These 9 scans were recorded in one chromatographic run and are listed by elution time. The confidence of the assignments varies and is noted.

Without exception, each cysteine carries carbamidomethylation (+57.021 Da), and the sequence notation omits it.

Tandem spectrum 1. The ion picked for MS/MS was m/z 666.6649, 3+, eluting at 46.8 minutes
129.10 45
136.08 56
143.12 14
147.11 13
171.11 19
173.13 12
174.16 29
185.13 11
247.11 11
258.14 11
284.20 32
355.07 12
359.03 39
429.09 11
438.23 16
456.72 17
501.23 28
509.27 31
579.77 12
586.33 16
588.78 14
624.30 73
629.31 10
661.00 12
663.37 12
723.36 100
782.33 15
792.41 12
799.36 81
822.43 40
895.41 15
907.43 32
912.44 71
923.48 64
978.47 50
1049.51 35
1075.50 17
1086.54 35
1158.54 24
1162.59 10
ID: KEQDPSNIYTVVN(deam)AYQK (confident)
Theoretical neutral mass: 1996.9742 Da
Cleavages seen: 11 of 16
Neutral mass: 1996.973 Da
Fragment assignments: 723.36 y6, 799.36 b7, 624.30 y5, 912.44 b8, 923.48 y8, 136.08 Y immonium, 129.10 y1-H2O, 822.43 y7, 1086.54 y9, 509.27 y4, 501.23 b4, 1158.54 b10-H2O, 456.72 b8^2+, 1075.50 b9, 438.23 y3, 782.33 b7-NH3, 895.41 b8-NH3, 588.78 b10^2+, 147.11 y1, 579.77 b10-H2O^2+, 258.14 b2, 629.31 b11-H2O^2+

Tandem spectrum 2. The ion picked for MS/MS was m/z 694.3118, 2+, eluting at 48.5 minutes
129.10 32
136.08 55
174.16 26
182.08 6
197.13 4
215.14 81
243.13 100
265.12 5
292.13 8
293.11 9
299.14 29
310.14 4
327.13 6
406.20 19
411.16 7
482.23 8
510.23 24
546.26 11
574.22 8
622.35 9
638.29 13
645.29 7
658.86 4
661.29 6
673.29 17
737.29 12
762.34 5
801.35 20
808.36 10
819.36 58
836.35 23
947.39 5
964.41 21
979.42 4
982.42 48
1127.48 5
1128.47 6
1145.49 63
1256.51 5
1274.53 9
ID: LEYYGTDHVQY (confident)
Theoretical neutral mass: 1386.6092 Da
Cleavages seen: 10 of 10
From protein: Lysozyme (Lp19_1202, A0A165RVQ5)
Neutral mass: 1386.609 Da
Cleavage: one end was not made by the enzyme
Fragment assignments: 243.13 b2, 215.14 a2, 1145.49 y9, 819.36 y7, 136.08 Y immonium, 982.42 y8, 299.14 int. YY-CO, 964.41 y8-H2O, 801.35 y7-H2O, 406.20 b3, 546.26 y4, 1274.53 y10, 293.11 y2-NH3, 292.13 y2-H2O, 411.16 int. GTDH, 327.13 int. YY, 182.08 y1, 661.29 y5, 1128.47 y9-NH3, 1256.51 y10-H2O, 1127.48 y9-H2O, 762.34 y6, 310.14 y2, 979.42 b8

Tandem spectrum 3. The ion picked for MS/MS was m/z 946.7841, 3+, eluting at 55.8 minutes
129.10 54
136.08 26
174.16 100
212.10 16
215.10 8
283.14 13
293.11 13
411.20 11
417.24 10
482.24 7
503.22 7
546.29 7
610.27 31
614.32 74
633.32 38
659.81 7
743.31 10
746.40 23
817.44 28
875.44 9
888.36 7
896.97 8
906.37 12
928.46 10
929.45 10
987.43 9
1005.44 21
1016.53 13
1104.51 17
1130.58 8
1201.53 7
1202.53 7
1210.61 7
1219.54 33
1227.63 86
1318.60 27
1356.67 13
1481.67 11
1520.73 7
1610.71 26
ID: ENAYHQYVVDVYEPNAQAISEAQAK at M+1 (confident)
Theoretical neutral mass: 2836.3304 Da
Cleavages seen: 15 of 24
From protein: Cell surface protein (C6Y08_02785, A0ABX5D2H3)
Neutral mass: 2837.330 Da (M+1 peak)
Fragment assignments: 1227.63 y12, 614.32 y12^2+, 129.10 y1-H2O, 633.32 y6, 1219.54 b10, 610.27 b10^2+, 817.44 y8, 1318.60 b11, 1610.71 b13, 136.08 Y immonium, 746.40 y7, 1005.44 b8, 1104.51 b9, 212.10 int. PN, 283.14 int. PNA, 1016.53 y10, 1356.67 y13, 293.11 int. YE, 906.37 b7, 411.20 int. PNAQ, 1481.67 b12, 928.46 y9-NH3, 417.24 y4, 743.31 b6, 987.43 b8-H2O, 1130.58 y11, 215.10 int. VD, 659.81 b11^2+, 1202.53 b10-H2O isotope, 1201.53 b10-H2O, 482.24 int. PNAQA, 503.22 b8^2+, 888.36 b7-H2O, 546.29 y5, 1210.61 y12-NH3

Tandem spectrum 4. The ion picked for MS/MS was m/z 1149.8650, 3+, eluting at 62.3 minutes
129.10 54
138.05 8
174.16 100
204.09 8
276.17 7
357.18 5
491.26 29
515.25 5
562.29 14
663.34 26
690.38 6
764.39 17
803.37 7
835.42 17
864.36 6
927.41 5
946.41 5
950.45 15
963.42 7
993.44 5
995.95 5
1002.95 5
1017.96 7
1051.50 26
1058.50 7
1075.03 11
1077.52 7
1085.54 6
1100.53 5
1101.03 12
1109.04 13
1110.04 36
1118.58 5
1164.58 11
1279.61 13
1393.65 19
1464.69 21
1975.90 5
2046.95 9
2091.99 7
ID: TATTSADTDVLNTETTSSSVANDLTDATTASQTR at M+1 (tentative); alternatively TATTSADTDVLN(deam)TETTSSSVANDLTDATTASQTR (tentative)
Neutral mass: 3446.573 Da (M+1 peak)
Fragment assignments (top candidate): 491.26 y4, 1051.50 y10, 663.34 y6, 1464.69 y14, 1393.65 y13, 835.42 y8, 764.39 y7, 950.45 y9, 562.29 y5, 1279.61 y12, 1164.58 y11, 276.17 y2, 1058.50 b11-H2O, 963.42 b10, 864.36 b9, 515.25 b6-H2O, 357.18 b4-H2O

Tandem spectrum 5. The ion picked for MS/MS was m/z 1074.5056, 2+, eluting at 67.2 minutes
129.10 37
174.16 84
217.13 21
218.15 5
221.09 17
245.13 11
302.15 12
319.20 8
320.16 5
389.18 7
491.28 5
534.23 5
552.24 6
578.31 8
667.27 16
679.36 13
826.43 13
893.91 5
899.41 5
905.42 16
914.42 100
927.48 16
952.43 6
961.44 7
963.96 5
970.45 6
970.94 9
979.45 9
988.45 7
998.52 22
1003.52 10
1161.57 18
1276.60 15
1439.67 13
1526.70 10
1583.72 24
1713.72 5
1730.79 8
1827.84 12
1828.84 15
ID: YGVPFGSYDYATFTSTATAK at M+1 (confident)
Theoretical neutral mass: 2145.9895 Da
Cleavages seen: 16 of 19
Neutral mass: 2146.997 Da (M+1 peak)
Fragment assignments: 914.42 y17^2+, 129.10 y1-H2O, 1583.72 y15, 998.52 y10, 217.13 int. PF-CO, 1161.57 y11, 221.09 b2, 927.48 y9, 667.27 int. PFGSYD, 905.42 y17-H2O^2+, 1276.60 y12, 1828.84 y17 isotope, 679.36 y7, 1439.67 y13, 826.43 y8, 302.15 b3-H2O, 1827.84 y17, 245.13 int. PF, 1526.70 y14, 319.20 y3, 578.31 y6, 1730.79 y16, 389.18 int. PFGS, 552.24 int. PFGSY, 218.15 y2, 963.96 y18^2+, 491.28 y5, 320.16 b3

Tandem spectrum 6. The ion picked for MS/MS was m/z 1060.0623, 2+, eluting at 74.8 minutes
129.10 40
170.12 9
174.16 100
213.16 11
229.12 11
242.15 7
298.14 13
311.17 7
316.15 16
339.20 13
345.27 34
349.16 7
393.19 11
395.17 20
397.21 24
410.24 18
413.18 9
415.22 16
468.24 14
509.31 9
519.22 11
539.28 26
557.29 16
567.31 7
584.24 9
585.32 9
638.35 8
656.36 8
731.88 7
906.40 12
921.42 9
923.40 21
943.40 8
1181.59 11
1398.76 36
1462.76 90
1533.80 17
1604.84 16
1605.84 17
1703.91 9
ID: VESVVAAPALFLQEM(ox)VEAAK at M+1 (fairly confident)
Theoretical neutral mass: 2117.1078 Da
Cleavages seen: 8 of 19
Neutral mass: 2118.110 Da (M+1 peak)
Fragment assignments: 1462.76 y13, 129.10 y1-H2O, 1398.76 y13-CH4SO, 397.21 b4-H2O, 1605.84 y15 isotope, 1533.80 y14, 415.22 b4, 1604.84 y15, 316.15 b3, 298.14 b3-H2O, 339.20 int. VAAP, 229.12 b2, 1181.59 y10, 921.42 y8, 1703.91 y16, 585.32 b6, 656.36 b7, 638.35 b7-H2O, 731.88 y13^2+, 311.17 int. AAPA, 242.15 int. VAA, 567.31 b6-H2O

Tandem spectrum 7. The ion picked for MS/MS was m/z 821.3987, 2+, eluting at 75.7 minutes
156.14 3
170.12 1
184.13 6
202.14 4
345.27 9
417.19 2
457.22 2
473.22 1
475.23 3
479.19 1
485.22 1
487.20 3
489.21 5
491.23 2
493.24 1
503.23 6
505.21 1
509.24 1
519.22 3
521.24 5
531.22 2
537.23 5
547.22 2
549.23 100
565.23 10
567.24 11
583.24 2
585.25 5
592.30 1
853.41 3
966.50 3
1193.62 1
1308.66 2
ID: FWDNLLNFSGTATR (leaning)
Neutral mass: 1640.783 Da
Fragment assignments: 966.50 y9, 853.41 y8, 1308.66 y12, 592.30 y6, 1193.62 y11

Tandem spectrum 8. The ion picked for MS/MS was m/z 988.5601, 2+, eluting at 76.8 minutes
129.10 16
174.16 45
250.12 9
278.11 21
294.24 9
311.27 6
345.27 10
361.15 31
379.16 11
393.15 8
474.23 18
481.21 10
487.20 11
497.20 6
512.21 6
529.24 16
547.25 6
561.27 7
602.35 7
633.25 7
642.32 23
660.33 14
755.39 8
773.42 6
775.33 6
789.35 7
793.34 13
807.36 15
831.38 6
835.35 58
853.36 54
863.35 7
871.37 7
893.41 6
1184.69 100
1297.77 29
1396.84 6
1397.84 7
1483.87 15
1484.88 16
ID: NYTISVIPGTLTIGDIAVK at M+1 (fairly confident)
Theoretical neutral mass: 1974.1037 Da
Cleavages seen: 7 of 18
Neutral mass: 1975.106 Da (M+1 peak)
Fragment assignments: 1184.69 y12, 361.15 b3-H2O, 1297.77 y13, 278.11 b2, 474.23 b4-H2O, 129.10 y1-H2O, 1484.88 y15 isotope, 1483.87 y15, 660.33 b6-H2O, 379.16 b3, 250.12 a2, 561.27 b5-H2O, 602.35 y6, 1397.84 y14 isotope, 773.42 b7-H2O, 1396.84 y14

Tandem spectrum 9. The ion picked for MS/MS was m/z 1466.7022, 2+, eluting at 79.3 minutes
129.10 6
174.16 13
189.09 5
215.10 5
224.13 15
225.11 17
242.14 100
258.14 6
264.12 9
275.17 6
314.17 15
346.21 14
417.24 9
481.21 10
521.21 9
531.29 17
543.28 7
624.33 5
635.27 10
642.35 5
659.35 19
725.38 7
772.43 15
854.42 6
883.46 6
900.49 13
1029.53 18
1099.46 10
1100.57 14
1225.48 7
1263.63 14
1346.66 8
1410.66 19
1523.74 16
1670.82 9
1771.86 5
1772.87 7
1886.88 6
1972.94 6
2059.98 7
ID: VDVVTGATESSNTFIM(ox)YAEQLQNAAQK at M+1 (fairly confident); alternatively VDVVTGATESSN(deam)TFIM(ox)YAEQLQNAAQK (doubtful)
Theoretical neutral mass: 2930.3968 Da
Cleavages seen: 19 of 26
Neutral mass: 2931.390 Da (M+1 peak)
Fragment assignments (top candidate): 659.35 y6, 1410.66 y12, 1029.53 y9, 531.29 y5, 1523.74 y13, 772.43 y7, 314.17 b3, 346.21 y3, 1100.57 y10, 1263.63 y11, 900.49 y8, 417.24 y4, 1670.82 y14, 1346.66 y12-CH4SO, 1772.87 y15 isotope, 725.38 b8-H2O, 2059.98 y18, 129.10 y1-H2O, 1972.94 y17, 854.42 b9-H2O, 258.14 y2-NH3, 883.46 y8-NH3, 275.17 y2, 215.10 b2, 624.33 b7-H2O, 642.35 b7, 1771.86 y15

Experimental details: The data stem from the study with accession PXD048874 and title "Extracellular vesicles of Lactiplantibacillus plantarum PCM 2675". Recorded for this sample: organism: Lactiplantibacillus plantarum; strain: PCM 2675; material: extracellular vesicles; medium: MRS agar. The peptides come from proteins digested with trypsin. For these measurements the instrument was Q Exactive HF.